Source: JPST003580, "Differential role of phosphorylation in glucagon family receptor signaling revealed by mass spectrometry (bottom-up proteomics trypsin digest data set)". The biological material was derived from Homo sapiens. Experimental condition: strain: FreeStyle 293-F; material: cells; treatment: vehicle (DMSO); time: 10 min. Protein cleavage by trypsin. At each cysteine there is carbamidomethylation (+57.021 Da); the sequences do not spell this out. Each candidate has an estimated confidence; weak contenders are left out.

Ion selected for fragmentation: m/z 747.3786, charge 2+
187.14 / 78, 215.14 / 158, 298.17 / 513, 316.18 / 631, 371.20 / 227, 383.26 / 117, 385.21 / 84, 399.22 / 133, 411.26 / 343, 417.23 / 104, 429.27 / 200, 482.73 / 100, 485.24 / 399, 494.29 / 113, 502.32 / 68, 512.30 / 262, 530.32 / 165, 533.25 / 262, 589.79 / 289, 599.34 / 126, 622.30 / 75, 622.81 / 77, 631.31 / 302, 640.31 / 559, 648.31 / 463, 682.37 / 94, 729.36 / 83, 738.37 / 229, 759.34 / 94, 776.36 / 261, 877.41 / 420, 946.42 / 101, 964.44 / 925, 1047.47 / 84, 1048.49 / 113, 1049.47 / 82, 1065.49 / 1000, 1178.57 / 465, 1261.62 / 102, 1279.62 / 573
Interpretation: TLTLTSTQYNSHK
Reliability: 99%
Modified residues: none | Calculated mass: 1492.7522 Da | Cleavages seen: 9 of 12 | Specificity: one end was not made by the enzyme
Fragment annotation:
| m/z | ion |
|---|---|
| 1065.49 | y9 |
| 964.44 | y8 |
| 316.18 | b3 |
| 1279.62 | y11 |
| 640.31 | y11 2+ |
| 298.17 | b3-H2O |
| 1178.57 | y10 |
| 648.31 | y5 |
| 877.41 | y7 |
| 485.24 | y4 |
| 411.26 | b4-H2O |
| 631.31 | y11-H2O 2+ |
| 589.79 | y10 2+ |
| 533.25 | y9 2+ |
| 512.30 | b5-H2O |
| 776.36 | y6 |
| 738.37 | prec-H2O 2+ |
| 371.20 | y3 |
| 429.27 | b4 |
| 530.32 | b5 |
| 215.14 | b2 |
| 599.34 | b6-H2O |
| 1261.62 | y11-H2O |
| 946.42 | y8-H2O |
| 482.73 | y8 2+ |
| 759.34 | y6-NH3 |
| 1047.47 | y9-H2O |
| 187.14 | a2 |
| 502.32 | a5 |